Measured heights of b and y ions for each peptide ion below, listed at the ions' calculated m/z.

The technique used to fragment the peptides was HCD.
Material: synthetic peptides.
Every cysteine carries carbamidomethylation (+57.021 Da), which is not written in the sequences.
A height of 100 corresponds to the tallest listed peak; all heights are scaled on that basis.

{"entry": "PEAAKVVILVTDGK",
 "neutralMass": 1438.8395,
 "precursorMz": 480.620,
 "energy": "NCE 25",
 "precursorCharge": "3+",
 "mz_values": [147.11,204.13,227.10,249.14,260.14,298.14,298.67,316.68,319.16,348.21,369.18,373.23,404.75,420.21,422.76,461.29,497.27,510.83,519.28,536.34,561.35,571.86,596.34,607.38,618.86,632.36,647.37,671.90,695.41,745.45,808.49,844.51,921.58,943.58,1020.65],
 "intensity_values": [9,51,23,2,2,10,16,5,9,46,12,7,42,40,2,31,19,11,81,4,2,4,21,38,19,100,2,34,22,59,19,18,10,7,1],
 "annotation": ["y1","y2","b2","b5²⁺","y5²⁺","b3","b6²⁺","y6²⁺","y3","b7²⁺","b4","y7²⁺","b8²⁺","y4","y8²⁺","b9²⁺","b5","b10²⁺","y5","y10²⁺","b11²⁺","y11²⁺","b6","y12²⁺","b12²⁺","y6","b13²⁺","y13²⁺","b7","y7","b8","y8","b9","y9","b10"]}

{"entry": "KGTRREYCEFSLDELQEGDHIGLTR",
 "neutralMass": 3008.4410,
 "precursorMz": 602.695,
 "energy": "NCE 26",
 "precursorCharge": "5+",
 "mz_values": [175.12,276.17,348.71,375.86,389.25,394.19,406.22,413.55,434.74,446.27,472.22,494.91,499.26,532.61,548.26,559.36,563.29,590.78,591.27,619.83,664.31,684.35,696.42,707.83,741.86,764.37,798.40,821.89,868.46,886.41,942.95,997.51],
 "intensity_values": [7,4,7,6,3,3,2,8,22,25,13,3,45,3,24,13,63,9,22,38,14,20,4,46,36,37,7,70,11,100,15,5],
 "annotation": ["y1","y2","y6²⁺","y10³⁺","y3","b9³⁺","y7²⁺","y11³⁺","y8²⁺","y4","b11³⁺","y13³⁺","y9²⁺","y14³⁺","b13³⁺","y5","y10²⁺","b9²⁺","b14³⁺","y11²⁺","b10²⁺","y12²⁺","y6","b11²⁺","y13²⁺","b12²⁺","y14²⁺","b13²⁺","y8","b14²⁺","b15²⁺","y9"]}

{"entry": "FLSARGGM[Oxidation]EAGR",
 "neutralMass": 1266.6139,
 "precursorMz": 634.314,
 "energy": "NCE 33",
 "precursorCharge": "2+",
 "mz_values": [175.12,232.14,261.16,303.18,348.19,432.22,504.24,560.78,575.33,693.30,836.41,965.45,1036.49,1093.51],
 "intensity_values": [50,6,45,100,15,15,13,5,23,33,5,32,7,19],
 "annotation": ["y1","y2","b2","y3","b3","y4","y10²⁺","y11²⁺","b5","y7","b8","b9","b10","b11"]}

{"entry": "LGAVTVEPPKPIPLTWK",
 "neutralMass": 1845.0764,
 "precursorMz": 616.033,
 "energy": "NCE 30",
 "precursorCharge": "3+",
 "mz_values": [147.11,171.11,242.15,333.19,341.22,434.24,442.27,588.86,644.38,653.38,702.92,753.44,802.97,854.51,867.00,1079.66,1176.71],
 "intensity_values": [36,98,86,23,16,10,8,100,42,13,16,75,26,21,48,11,33],
 "annotation": ["y1","b2","b3","y2","b4","y3","b5","y10²⁺","y5","y11²⁺","y12²⁺","y13²⁺","y14²⁺","y7","y16²⁺","y9","y10"]}

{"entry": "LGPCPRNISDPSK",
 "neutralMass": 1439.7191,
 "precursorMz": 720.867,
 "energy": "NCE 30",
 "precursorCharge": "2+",
 "mz_values": [147.11,234.14,331.20,428.20,446.22,525.25,533.26,555.77,635.81,647.81,664.32,795.39,908.48,995.51,1013.54,1110.54,1173.57,1294.62],
 "intensity_values": [22,11,94,1,3,1,3,4,19,3,17,1,4,5,5,100,1,8],
 "annotation": ["y1","y2","y3","b4","y4","b5","y5","b10²⁺","y11²⁺","b12²⁺","y12²⁺","b7","b8","b9","y9","b10","y10","b12"]}

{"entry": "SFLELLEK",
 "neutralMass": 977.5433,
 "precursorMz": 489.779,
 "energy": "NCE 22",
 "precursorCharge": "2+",
 "mz_values": [147.11,235.11,276.16,348.19,372.73,389.24,446.26,477.23,502.32,590.32,631.37,744.45,832.45,891.52],
 "intensity_values": [4,48,4,6,7,4,8,3,7,2,29,100,2,2],
 "annotation": ["y1","b2","y2","b3","y6²⁺","y3","y7²⁺","b4","y4","b5","y5","y6","b7","y7"]}

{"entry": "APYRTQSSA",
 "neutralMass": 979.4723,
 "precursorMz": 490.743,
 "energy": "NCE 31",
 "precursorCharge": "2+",
 "mz_values": [169.10,177.09,264.12,402.70,446.22,455.22,488.26,589.31,649.33,717.37,804.40,812.39,891.43,909.44],
 "intensity_values": [19,43,6,9,11,55,13,8,25,35,37,100,9,42],
 "annotation": ["b2","y2","y3","b7²⁺","b8²⁺","y8²⁺","b4","b5","y6","b6","b7","y7","b8","y8"]}